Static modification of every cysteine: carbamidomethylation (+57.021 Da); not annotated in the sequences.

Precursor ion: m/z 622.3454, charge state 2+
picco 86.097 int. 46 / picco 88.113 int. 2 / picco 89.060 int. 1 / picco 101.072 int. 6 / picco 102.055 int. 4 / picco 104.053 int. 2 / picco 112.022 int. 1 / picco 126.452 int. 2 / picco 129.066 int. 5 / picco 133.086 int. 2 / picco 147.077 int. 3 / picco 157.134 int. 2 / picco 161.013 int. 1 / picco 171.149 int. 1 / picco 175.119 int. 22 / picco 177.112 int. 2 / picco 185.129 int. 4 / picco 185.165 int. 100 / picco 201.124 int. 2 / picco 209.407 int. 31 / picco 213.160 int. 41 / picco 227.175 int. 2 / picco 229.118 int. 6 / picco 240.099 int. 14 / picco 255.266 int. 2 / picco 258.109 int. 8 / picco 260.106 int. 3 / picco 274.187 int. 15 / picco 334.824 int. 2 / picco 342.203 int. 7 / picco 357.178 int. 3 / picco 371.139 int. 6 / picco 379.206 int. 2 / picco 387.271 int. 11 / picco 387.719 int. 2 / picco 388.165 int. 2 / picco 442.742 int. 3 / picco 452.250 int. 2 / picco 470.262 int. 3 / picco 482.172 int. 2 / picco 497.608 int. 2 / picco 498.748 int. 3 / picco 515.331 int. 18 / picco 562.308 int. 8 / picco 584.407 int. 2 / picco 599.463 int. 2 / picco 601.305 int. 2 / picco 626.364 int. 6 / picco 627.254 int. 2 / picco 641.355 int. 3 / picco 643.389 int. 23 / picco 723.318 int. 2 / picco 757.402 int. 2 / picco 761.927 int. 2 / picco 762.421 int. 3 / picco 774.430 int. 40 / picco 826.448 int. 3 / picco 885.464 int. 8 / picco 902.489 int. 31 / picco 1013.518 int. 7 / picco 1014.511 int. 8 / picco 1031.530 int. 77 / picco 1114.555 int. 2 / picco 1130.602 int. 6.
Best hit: LVEQMQQLVR
Assignment confidence: 99%
Also possible: -
Mods: none
Elemental formula: C53H94N16O16S
Cleavages seen: 9 of 9
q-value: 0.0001
Measured neutral mass: 1242.676 Da
Order taken from the database: none
Explained peaks:
86.097 imm(L/I)
101.072 imm(Q)
102.055 imm(E)
104.053 imm(M)
175.119 y1
185.165 a2
201.124 int. VE-CO
213.160 b2
229.118 int. VE
240.099 int. EQ-H2O
258.109 int. EQ
260.106 int. QM
274.187 y2
342.203 b3
357.178 int. VEQ
379.206 y6-NH3++
387.271 y3
387.719 y6++
388.165 int. QMQ
452.250 b4-H2O
470.262 b4
515.331 y4
601.305 b5
626.364 y5-NH3
643.389 y5
757.402 y6-NH3
774.430 y6
885.464 y7-NH3
902.489 y7
1013.518 y8-H2O
1014.511 y8-NH3
1031.530 y8
1130.602 y9

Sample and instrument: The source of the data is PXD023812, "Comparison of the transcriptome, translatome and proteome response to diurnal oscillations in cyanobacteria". Sample from Synechocystis sp. PCC 6803 substr. GT-I. Sample conditions: strain: PCC 6803 substrain GT-I; material: cells; medium: BG-11; setting: turbidostat photobioreactor, artificial day-night light regime, 7% CO2. Proteolysis: trypsin. The mass spectrometer used was Q Exactive HF, with HCD as the fragmentation method.